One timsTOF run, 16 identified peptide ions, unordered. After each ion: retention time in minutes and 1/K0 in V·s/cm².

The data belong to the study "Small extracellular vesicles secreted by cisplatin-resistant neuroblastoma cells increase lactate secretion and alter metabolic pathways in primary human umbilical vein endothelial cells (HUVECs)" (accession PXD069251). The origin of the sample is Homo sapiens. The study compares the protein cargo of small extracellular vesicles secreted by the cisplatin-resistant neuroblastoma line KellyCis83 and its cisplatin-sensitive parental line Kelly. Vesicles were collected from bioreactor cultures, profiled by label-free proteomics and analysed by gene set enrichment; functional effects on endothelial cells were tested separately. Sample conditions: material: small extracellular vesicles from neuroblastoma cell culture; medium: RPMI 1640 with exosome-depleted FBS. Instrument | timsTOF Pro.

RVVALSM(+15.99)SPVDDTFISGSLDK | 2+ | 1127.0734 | 37.4 min | 1.242
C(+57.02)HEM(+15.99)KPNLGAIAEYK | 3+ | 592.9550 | 19.3 min | 0.835
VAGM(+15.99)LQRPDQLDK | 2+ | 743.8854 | 15.7 min | 1.022
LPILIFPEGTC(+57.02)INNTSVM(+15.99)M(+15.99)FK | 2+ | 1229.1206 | 51.4 min | 1.305
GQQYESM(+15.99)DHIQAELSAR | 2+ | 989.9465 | 20.3 min | 1.141
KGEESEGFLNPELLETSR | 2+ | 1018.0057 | 36.6 min | 1.169
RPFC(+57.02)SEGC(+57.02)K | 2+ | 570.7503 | 9.0 min | 0.868
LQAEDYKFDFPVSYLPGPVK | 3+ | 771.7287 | 46.6 min | 0.917
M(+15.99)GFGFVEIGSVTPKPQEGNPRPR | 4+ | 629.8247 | 32.4 min | 0.909
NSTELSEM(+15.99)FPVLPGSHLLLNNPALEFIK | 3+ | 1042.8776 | 57.2 min | 1.090
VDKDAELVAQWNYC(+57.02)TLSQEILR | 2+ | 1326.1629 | 49.7 min | 1.332
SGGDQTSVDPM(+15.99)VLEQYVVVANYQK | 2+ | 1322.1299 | 45.5 min | 1.340
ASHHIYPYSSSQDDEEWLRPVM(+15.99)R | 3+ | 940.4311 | 26.6 min | 1.034
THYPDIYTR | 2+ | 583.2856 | 26.4 min | 0.900
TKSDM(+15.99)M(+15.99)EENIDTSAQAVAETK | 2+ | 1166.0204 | 19.0 min | 1.231
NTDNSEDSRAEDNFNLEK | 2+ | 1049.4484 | 18.4 min | 1.142